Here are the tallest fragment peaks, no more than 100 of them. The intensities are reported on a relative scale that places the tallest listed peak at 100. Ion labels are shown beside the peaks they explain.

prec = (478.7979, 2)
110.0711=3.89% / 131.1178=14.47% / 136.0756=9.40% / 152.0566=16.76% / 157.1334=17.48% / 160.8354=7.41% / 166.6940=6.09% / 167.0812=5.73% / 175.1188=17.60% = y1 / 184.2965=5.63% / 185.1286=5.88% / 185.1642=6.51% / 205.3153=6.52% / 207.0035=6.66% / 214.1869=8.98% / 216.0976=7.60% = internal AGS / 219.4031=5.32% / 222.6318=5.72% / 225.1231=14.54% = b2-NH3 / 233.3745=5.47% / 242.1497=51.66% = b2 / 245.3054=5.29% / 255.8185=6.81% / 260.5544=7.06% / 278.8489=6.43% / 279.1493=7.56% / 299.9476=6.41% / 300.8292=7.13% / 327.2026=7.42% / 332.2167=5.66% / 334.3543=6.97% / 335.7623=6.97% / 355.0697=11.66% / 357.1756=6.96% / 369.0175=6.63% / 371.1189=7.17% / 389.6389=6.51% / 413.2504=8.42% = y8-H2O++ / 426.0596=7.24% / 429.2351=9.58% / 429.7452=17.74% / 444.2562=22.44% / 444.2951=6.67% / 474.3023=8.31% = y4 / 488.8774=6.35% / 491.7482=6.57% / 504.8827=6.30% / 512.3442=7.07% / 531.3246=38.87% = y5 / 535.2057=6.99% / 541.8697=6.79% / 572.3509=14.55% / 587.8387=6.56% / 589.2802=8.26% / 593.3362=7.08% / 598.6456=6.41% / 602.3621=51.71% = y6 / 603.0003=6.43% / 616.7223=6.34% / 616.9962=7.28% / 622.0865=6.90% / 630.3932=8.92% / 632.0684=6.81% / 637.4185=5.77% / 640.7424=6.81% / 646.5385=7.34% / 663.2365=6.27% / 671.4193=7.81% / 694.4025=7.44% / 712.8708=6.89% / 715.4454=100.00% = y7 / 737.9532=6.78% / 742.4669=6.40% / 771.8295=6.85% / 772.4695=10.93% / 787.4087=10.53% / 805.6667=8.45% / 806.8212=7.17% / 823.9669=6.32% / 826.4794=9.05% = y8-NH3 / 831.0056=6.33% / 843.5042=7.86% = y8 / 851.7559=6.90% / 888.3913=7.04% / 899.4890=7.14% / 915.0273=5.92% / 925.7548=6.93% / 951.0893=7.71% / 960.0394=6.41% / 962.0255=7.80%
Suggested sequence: LQLAGSIVR
Chance of being right: 99%
Modified residues: none
Elemental formula: C42H77N13O12
Precursor mass error: -0.2 ppm
Share of listed intensity explained: 34%
Backbone bonds with an ion: 6 of 8
From protein: Protein kinase domain-containing protein (CHLRE_03g146067v5, A0A2K3DVE5)
Taxon: Chlamydomonas reinhardtii
Neutral mass: 955.581 Da
Probable co-eluting peptide: AIAAVSGVLR, 2+, precursor 478.80. Ions: b2 (185.13); b4 (327.20); y4 (444.30); y6 (630.39); y8 (772.47)

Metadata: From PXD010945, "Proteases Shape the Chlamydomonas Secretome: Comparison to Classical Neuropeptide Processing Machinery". The sample comes from Chlamydomonas reinhardtii. The sample: material: soluble secretome of mating gametes; extract: SDS-PAGE gel slice, tryptic digest. Peptides were generated by digestion with trypsin. Analysis was carried out on Orbitrap Fusion.